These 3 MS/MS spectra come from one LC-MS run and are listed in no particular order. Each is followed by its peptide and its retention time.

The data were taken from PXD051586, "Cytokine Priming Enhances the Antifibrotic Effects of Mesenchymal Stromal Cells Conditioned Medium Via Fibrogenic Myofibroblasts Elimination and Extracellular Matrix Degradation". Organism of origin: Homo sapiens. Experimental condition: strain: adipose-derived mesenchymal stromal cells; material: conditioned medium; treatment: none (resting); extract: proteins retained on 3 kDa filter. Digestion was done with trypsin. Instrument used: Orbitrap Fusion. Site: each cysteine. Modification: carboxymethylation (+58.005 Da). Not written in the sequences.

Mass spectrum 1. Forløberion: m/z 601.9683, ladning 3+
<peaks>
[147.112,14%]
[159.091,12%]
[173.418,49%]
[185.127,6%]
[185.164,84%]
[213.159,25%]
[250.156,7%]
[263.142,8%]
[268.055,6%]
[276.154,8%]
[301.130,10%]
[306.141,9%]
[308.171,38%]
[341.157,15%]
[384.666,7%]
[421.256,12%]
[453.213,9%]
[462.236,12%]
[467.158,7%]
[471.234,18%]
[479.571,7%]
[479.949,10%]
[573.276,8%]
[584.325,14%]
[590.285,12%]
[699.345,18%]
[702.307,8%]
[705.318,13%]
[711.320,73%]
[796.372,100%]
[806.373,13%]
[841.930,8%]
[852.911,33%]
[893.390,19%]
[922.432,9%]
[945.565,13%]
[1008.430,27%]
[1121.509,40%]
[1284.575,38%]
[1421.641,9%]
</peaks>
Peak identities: 147.11 (y1) | 276.15 (y2) | 462.24 (y3) | 590.29 (y4) | 705.32 (y5) | 806.37 (y6) | 893.39 (y7) | 1008.43 (y8) | 1121.51 (y9) | 1284.58 (y10) | 1421.64 (y11) | 711.32 (y11(2+)) | 796.37 (y13(2+)) | 852.91 (y14(2+)) | 213.16 (b2) | 573.28 (y4-NH3) | 702.31 (y11-H2O(2+)) | 185.16 (a2) | 185.13 (int. IA) | 301.13 (int. HY) | 308.17 (int. AVH) | 421.26 (int. IAVH) | 471.23 (int. AVHY) | 159.09 (imm W)
Putative peptide: VIAVHYLDSTDQWEK (confident, 99%)
RT: 61.3 min

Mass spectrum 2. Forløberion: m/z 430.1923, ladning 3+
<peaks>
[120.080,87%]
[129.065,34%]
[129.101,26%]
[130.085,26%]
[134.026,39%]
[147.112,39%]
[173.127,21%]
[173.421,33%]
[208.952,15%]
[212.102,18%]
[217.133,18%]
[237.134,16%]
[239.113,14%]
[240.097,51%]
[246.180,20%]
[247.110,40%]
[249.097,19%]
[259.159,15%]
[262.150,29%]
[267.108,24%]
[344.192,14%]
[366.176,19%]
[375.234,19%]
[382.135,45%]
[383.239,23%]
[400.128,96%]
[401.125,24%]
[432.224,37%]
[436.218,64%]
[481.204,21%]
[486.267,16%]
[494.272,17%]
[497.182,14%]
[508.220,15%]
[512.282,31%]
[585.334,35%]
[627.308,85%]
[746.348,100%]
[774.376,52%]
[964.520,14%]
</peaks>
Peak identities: 147.11 (y1) | 246.18 (y2) | 383.24 (y3) | 512.28 (y4) | 627.31 (y5) | 774.38 (y6) | 436.22 (y7(2+)) | 129.10 (y1-H2O) | 130.09 (y1-NH3) | 494.27 (y4-H2O) | 239.11 (b2-H2O) | 240.10 (b2-NH3) | 400.13 (b3-H2O) | 497.18 (b4-H2O) | 237.13 (int. HV) | 249.10 (int. EH-H2O) | 267.11 (int. EH) | 366.18 (int. EHV) | 382.14 (int. DEH) | 481.20 (int. DEHV) | 120.08 (imm F)
Putative peptide: QQCPFDEHVK (confident, 99%)
RT: 23.8 min

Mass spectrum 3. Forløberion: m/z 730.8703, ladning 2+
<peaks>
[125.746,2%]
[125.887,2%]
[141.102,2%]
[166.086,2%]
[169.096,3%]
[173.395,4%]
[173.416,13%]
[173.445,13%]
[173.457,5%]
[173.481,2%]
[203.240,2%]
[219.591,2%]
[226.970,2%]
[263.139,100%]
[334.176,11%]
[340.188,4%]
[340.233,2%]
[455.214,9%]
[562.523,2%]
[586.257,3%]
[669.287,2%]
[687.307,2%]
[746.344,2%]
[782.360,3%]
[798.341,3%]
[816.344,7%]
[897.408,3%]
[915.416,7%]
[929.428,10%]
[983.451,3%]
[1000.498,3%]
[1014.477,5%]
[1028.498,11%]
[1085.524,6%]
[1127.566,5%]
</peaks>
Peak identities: 166.09 (y1) | 263.14 (y2) | 334.18 (y3) | 340.19 (b3) | 929.43 (b8) | 1028.50 (b9) | 1127.57 (b10) | 1000.50 (a9) | 141.10 (int. AP-CO) | 169.10 (int. AP) | 455.21 (int. PELD) | 586.26 (int. PELDM) | 687.31 (int. PELDMT)
Putative peptide: IPELDMTEVVAPF (confident, 99%)
RT: 132.3 min